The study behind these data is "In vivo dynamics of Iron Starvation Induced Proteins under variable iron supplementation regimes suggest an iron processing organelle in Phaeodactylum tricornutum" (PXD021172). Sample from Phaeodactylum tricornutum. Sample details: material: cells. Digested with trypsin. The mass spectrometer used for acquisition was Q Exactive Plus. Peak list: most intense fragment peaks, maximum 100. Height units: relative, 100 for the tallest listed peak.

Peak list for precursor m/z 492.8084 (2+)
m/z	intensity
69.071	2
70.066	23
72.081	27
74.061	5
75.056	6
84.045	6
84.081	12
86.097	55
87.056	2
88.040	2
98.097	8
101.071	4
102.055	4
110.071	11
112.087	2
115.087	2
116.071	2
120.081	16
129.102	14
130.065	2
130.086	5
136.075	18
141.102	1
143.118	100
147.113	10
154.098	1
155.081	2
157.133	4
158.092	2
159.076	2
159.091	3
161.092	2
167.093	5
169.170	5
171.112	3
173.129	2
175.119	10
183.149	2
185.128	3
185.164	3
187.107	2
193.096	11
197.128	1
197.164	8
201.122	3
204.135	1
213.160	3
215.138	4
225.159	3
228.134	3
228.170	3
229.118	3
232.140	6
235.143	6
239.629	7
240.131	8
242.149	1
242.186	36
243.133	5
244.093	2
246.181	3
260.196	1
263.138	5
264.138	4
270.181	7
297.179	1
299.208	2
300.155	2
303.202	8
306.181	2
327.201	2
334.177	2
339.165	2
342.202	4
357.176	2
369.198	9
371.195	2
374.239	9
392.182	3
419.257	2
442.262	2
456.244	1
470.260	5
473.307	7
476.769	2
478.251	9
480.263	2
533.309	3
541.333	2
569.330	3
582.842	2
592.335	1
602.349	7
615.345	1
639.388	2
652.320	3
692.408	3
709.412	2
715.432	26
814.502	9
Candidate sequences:
* [Carbamidomethyl]-IVLEVAGVK (prob. 90%)
Elemental formula: C45H81N11O13 | Calculated monoisotopic mass: 983.6015 Da | Bonds covered: 8 of 8 | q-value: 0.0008 | Protein: Small ribosomal subunit protein uS5c (rps5, A0T0J5) | Position in protein: 129-137 | Species: Phaeodactylum tricornutum | Measured neutral mass: 983.602 Da | Stretches of unproven order: none
Peaks accounted for: y1 +K = 147.113; y2 +V = 246.181; y3 +G = 303.202; y4 +A = 374.239; y5 +V = 473.307; y6 +E = 602.349; y7 +L = 715.432; y8 +V = 814.502; b1 +[Carbamidomethyl]-I = 171.112; b2 +V = 270.181; y1-18 = 129.102; y1-17 = 130.086; y2-18 = 228.170; a1 = 143.118; a2 = 242.186; internal VL-28 = 185.164; internal EV-28 = 201.122; internal VL = 213.160; internal LE-28 = 215.138; internal VAG = 228.134; internal EV = 229.118; internal LE = 243.133; internal EVA = 300.155; internal VAGV = 327.201; internal VLE = 342.202; internal EVAG = 357.176; imm. V = 72.081; imm. E-18 = 84.045; imm. K-17 = 84.081; imm. L/I = 86.097; imm. E = 102.055